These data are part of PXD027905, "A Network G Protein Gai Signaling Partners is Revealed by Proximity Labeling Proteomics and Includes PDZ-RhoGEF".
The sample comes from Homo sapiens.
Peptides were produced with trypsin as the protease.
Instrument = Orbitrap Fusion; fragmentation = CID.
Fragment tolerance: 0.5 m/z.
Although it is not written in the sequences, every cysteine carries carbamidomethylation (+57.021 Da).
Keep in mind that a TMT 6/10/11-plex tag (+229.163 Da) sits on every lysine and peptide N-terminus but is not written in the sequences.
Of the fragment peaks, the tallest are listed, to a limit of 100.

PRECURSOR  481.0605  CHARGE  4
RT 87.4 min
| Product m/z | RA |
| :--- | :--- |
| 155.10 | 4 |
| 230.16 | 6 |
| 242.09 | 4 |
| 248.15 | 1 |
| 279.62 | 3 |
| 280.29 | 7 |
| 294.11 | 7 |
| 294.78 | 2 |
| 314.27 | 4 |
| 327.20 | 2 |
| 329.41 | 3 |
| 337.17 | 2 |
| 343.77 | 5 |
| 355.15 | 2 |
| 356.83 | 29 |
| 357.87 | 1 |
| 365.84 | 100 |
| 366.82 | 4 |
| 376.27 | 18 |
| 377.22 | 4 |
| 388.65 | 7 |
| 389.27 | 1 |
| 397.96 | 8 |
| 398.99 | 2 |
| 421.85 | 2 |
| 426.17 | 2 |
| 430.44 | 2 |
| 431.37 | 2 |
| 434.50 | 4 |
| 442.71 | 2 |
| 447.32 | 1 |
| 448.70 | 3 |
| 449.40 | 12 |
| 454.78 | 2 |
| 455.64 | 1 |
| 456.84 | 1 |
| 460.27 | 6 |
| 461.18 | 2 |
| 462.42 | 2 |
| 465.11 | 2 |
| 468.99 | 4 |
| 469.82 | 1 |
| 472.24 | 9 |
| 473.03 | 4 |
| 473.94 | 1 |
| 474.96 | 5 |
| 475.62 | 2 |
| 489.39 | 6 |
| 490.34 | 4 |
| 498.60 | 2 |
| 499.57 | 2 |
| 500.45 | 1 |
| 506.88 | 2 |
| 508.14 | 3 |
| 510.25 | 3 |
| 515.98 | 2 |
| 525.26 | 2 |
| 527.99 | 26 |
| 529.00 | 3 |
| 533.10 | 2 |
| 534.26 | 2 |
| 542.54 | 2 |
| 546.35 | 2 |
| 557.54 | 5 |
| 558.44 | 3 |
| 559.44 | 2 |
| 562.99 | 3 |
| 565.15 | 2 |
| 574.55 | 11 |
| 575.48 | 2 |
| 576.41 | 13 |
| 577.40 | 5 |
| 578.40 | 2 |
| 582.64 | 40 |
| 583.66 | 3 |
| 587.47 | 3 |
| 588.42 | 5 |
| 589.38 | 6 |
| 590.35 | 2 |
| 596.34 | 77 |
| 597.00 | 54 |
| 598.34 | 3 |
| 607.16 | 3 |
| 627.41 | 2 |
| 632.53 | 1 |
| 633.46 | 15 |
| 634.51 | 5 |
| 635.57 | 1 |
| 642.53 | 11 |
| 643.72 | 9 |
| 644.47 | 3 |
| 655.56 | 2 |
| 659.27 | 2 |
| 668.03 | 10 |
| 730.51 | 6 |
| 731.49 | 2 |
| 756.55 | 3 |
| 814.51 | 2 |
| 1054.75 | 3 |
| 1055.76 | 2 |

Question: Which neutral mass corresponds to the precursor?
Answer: It is 1920.213 Da, since (m/z − 1.00728) × 4 gives that value.

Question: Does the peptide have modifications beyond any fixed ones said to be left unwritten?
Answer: No.

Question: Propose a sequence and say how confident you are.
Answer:
  KPISLGHPGSLK (0.99)

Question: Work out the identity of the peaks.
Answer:
365.84: y5++
376.27: y1+
377.22: y1+ M+1
397.96: b7+++
449.40: b9+++
489.39: y2+
527.99: b6++
562.99: y9++
576.41: y3+
577.40: y3+ M+1
587.47: b1+
596.34: b7++
633.46: y4+
634.51: y4+ M+1
668.03: y11++
730.51: y5+
731.49: y5+ M+1
1054.75: b6+
1055.76: b6+ M+1

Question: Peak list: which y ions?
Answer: y1, y2, y3, y4, y5, y9 and y11.